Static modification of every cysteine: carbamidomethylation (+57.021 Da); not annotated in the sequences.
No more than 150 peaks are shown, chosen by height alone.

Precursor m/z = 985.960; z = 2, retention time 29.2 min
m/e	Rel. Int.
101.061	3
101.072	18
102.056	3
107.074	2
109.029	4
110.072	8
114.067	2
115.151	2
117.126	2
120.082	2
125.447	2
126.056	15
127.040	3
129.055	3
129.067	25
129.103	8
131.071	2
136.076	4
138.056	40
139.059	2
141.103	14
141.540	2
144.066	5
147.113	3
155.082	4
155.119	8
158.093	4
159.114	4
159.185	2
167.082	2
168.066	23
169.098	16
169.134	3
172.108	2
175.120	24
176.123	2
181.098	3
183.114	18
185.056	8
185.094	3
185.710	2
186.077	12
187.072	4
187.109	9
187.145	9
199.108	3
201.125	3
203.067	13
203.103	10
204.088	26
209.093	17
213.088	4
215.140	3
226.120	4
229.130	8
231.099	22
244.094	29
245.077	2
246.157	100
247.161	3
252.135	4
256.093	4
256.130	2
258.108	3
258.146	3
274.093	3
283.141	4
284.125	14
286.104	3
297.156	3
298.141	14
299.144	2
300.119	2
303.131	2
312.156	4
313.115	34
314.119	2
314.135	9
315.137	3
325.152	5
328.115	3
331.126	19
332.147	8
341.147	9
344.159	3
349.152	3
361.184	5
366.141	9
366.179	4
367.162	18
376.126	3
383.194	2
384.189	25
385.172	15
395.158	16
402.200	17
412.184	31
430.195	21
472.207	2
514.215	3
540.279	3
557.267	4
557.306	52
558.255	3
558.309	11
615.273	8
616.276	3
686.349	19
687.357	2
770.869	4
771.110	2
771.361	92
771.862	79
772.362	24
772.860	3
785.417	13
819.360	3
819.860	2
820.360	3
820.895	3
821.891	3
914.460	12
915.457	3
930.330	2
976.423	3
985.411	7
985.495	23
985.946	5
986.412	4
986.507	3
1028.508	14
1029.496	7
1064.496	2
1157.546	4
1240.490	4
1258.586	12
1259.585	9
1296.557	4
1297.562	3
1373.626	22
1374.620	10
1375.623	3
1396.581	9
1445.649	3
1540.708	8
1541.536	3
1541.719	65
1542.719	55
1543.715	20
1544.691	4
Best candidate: GADSVPAN(deam)TENEVEPVDAR (prob. 99%)
Chemical formula: C80H127N23O35; Monoisotopic mass: 1969.8865 Da; Explained intensity: 66%; Cleavages seen: 15 of 18; Protein match: Amyloid-beta precursor protein (APP, P05067); Organism: Homo sapiens; Precursor neutral mass: 1969.905 Da; Order taken from the database: G1-A2, P6-A7, P15-V16
Fragment annotation: y2+ (246.157), y14++ (771.361), y14++ 13C (771.862), y14+ (1541.719), y14+ 13C (1542.719), y5+ (557.306), b4-H2O+ (313.115), b5-H2O+ (412.184), b3+ (244.094), b2+ (129.067), y1+ (175.120), y14++ 13C2 (772.362), y12+ (1373.626), int(TE) (231.099), b5+ (430.195), y14+ 13C2 (1543.715), b4+ (331.126), y6+ (686.349), a2+ (101.072), a5+ (402.200), int(PA) (169.098), int(PAN(deam)T) (385.172), int(PA-CO) (141.103), int(PAN(deam)) (284.125), y9+ (1028.508), int(DS) (203.067), y7+ (785.417), y11+ (1258.586), y8+ (914.460), y5+ 13C (558.309), y12+ 13C (1374.620), int(TE-CO) (203.103), b14-H2O+ (1396.581), y11+ 13C (1259.585), int(SV) (187.109), y2-NH3+ (229.130), int(DS-H2O) (185.056), y3+ (361.184), int(TE-H2O) (213.088), int(SV-CO) (159.114), int(AD) (187.072), y1-NH3+ (158.093), int(PVD) (312.156), y10+ (1157.546), y14++ 13C3 (772.860), y5-NH3+ (540.279), y3-NH3+ (344.159), y12+ 13C2 (1375.623), y8+ 13C (915.457), y2+ 13C (247.161), int(PAN(deam)TE) (514.215), E immonium (102.056), y15++ (820.895), y6+ 13C (687.357), int(VPAN(deam)) (383.194), y1+ 13C (176.123), b4-H2O+ 13C (314.119), a4+ (303.131), int(ENEV) (472.207)

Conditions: organism=Homo sapiens. The study characterizes chondroitin sulfate linkage and heavy-chain cross-linkage region glycopeptides of the inter-alpha-trypsin inhibitor complex (bikunin) from human plasma, urine and cerebrospinal fluid. Tryptic glycopeptides were enriched by strong anion exchange with stepwise NaCl elution, partially depolymerized with chondroitinase ABC, and analyzed by LC-MS/MS under varying HCD conditions, including sodium adduct analysis and beta elimination. Conditions of this sample: material: cerebrospinal fluid; extract: strong anion exchange eluate, 0.8 M NaCl, chondroitinase ABC; method: Q Exactive, HCD. Frag. method: HCD.